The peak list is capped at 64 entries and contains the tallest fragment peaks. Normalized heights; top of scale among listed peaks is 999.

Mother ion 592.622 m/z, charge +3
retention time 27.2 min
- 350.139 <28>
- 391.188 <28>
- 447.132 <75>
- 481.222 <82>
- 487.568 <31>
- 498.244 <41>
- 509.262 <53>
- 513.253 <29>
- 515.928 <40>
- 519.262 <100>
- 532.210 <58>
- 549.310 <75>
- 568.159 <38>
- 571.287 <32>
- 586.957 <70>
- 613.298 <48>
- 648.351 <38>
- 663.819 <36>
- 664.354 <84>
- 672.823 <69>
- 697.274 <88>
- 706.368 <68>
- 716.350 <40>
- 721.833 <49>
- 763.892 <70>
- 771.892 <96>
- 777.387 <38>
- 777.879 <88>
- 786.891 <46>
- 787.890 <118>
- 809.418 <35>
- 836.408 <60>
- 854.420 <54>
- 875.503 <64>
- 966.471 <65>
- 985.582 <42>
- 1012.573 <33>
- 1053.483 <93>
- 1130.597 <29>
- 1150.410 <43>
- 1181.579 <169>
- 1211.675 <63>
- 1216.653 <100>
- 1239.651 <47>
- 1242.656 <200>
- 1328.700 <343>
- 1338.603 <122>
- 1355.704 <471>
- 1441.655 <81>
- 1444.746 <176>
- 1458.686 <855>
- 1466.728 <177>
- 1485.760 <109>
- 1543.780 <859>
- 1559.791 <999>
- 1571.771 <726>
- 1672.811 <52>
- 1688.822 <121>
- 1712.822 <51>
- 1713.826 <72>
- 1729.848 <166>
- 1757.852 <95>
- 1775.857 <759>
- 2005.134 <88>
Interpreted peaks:
1216.653  y9
1444.746  y11 +DI
1559.791  y12 +D
1688.822  y13 +E
447.132  b4
697.274  b6 +IH
1053.483  b9 +RSI
1181.579  b10 +K
672.823  b11++ +Y
1458.686  b12 +N
1571.771  b13 +I
771.892  y12-NH3++
836.408  y13-NH3++
663.819  b11-H2O++
1441.655  b12-NH3
777.387  b13-H2O++
777.879  b13-NH3++
1543.780  a13
1775.857  precursor
391.188  YNI internal
Hits:
#1 SEDDIHRSIKYNIW [0.99]
Matched intensity: 60% | Bond coverage: 11 of 13 | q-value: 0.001 | From protein: YTH domain-containing family protein 2 (YTHDF2, Q9Y5A9) | Neutral mass: 1774.844 Da | Order not fixed by the main ion series: R7-I9

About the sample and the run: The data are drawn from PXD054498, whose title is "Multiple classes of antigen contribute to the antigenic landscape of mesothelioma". The biological material was derived from Homo sapiens. Recorded for this sample: material: pleural effusion cells; clinical group: epithelioid malignant pleural mesothelioma; extract: HLA class I peptides (W6/32 immunoprecipitation). Enzyme field: none; sample not digested. Data acquired on Bruker Daltonics timsTOF series.